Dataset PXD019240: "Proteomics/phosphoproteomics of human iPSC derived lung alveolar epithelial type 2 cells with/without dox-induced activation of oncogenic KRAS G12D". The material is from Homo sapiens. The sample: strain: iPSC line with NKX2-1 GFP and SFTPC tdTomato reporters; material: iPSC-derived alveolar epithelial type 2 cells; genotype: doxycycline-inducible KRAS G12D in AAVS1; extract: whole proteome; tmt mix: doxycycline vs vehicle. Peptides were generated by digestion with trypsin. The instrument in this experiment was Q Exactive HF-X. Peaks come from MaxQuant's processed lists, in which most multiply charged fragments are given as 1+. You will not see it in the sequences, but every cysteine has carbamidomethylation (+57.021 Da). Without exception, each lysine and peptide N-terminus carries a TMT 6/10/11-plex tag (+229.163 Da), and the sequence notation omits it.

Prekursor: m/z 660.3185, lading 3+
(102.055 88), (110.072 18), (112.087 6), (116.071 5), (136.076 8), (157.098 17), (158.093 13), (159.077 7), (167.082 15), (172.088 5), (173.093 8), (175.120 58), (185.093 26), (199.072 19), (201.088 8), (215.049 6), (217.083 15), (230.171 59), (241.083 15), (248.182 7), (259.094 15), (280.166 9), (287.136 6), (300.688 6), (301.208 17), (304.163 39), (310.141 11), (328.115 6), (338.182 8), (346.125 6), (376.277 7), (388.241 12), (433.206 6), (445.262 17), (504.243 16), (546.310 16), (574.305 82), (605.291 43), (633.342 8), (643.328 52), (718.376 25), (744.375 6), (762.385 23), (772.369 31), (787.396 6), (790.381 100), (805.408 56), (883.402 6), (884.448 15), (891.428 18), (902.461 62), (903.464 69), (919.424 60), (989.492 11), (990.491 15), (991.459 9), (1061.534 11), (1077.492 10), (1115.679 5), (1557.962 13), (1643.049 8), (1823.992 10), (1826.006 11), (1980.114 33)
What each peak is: 175.120 (y1 +R) | 304.163 (y2 +E) | 433.206 (y3 +E) | 504.243 (y4 +A) | 605.291 (y5 +T) | 718.376 (y6 +L) | 805.408 (y7 +S) | 902.461 (y8 +P) | 989.492 (y9 +S) | 301.208 (b1 +A) | 388.241 (b2 +S) | 445.262 (b3 +G) | 574.305 (b4 +E) | 790.381 (b6 +SE) | 919.424 (b7 +E) | 1077.492 (b9 +AS) | 158.093 (y1-17) | 287.136 (y2-17) | 787.396 (y7-18) | 884.448 (y8-18) | 643.328 (b5-18) | 772.369 (b6-18) | 546.310 (a4) | 762.385 (a6) | 891.428 (a7) | 157.098 (int. SP-28) | 159.077 (int. AS) | 167.082 (int. SP-18) | 173.093 (int. TA) | 185.093 (int. SP) | 199.072 (int. ES-18) | 201.088 (int. EA) | 217.083 (int. ES) | 241.083 (int. EE-18) | 259.094 (int. EE) | 328.115 (int. ESE-18) | 346.125 (int. ESE) | 102.055 (Imm-E) | 112.087 (Imm-R-17) | 230.171 (cleaved tag) | 903.464 (y8 13C)
Best match: ASGESEEASPSLTAEER 99%
PTMs: only the fixed ones
Elemental formula: C77[13C]4H132N21[15N]O35
Mass error: +0.3 ppm
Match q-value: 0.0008
Residues whose order the peaks leave open: S5-E6